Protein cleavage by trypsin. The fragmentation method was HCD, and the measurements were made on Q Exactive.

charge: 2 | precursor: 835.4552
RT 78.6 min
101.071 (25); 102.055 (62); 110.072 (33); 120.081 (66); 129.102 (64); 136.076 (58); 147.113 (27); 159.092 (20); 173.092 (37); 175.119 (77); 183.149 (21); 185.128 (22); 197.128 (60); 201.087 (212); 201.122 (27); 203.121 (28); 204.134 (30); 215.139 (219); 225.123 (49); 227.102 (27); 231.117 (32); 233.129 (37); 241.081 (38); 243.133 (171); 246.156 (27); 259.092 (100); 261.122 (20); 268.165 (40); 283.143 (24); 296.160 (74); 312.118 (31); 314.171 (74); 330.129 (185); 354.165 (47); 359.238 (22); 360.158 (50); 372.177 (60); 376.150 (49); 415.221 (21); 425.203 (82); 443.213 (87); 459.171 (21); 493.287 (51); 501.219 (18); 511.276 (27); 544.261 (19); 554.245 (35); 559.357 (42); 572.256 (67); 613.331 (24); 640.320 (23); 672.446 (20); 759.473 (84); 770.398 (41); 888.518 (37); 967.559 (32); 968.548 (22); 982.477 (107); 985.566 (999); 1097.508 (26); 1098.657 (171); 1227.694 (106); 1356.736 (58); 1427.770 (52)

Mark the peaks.
  175.119 y1 +R
  246.156 y2 +A
  359.238 y3 +L
  559.357 y5 +SL
  672.446 y6 +L
  759.473 y7 +S
  888.518 y8 +E
  985.566 y9 +P
  493.287 y9(2+)
  1098.657 y10 +L
  1227.694 y11 +E
  1356.736 y12 +E
  1427.770 y13 +A
  243.133 b2 +EL
  314.171 b3 +A
  443.213 b4 +E
  572.256 b5 +E
  967.559 y9-H2O
  968.548 y9-NH3
  225.123 b2-H2O
  296.160 b3-H2O
  425.203 b4-H2O
  554.245 b5-H2O
  102.055 a1
  215.139 a2
  415.221 a4
  544.261 a5
  173.092 internal AE-CO
  185.128 internal LA
  201.087 internal AE
  201.122 internal SL
  227.102 internal PE
  241.081 internal EE-H2O
  259.092 internal EE
  312.118 internal AEE-H2O
  330.129 internal AEE
  354.165 internal EEL-H2O
  372.177 internal EEL

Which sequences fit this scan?
* ELAEELPESLSLLAR [99%]

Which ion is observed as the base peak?
m/z 985.566, ion y9, the last 9 residues (PESLSLLAR), charge 1+.